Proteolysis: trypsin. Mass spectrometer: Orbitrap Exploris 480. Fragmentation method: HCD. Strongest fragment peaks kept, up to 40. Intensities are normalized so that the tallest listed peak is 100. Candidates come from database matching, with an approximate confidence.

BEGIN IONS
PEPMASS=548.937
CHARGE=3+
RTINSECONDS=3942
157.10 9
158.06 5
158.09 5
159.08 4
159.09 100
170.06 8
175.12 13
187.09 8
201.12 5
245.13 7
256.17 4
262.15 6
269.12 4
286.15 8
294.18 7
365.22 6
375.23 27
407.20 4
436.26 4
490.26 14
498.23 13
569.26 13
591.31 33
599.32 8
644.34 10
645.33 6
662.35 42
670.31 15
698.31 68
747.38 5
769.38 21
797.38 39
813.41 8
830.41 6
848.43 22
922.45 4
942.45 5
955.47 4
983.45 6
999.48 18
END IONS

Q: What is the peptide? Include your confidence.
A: {"ERPDAEVWATDISR": 0.99}

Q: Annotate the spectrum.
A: 158.09 y(1)-NH3, 159.09 immonium W, 175.12 y(1), 201.12 int(IS), 245.13 y(2)-NH3, 262.15 y(2), 269.12 b(2)-NH3, 286.15 b(2), 375.23 y(3), 490.26 y(4), 498.23 b(4), 569.26 b(5), 591.31 y(5), 644.34 y(6)-H2O, 662.35 y(6), 698.31 b(6), 769.38 a(7), 797.38 b(7), 830.41 y(7)-H2O, 848.43 y(7), 983.45 b(8)

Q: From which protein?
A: Release factor glutamine methyltransferase (prmC, Q1LIF1), residues 162 to 175.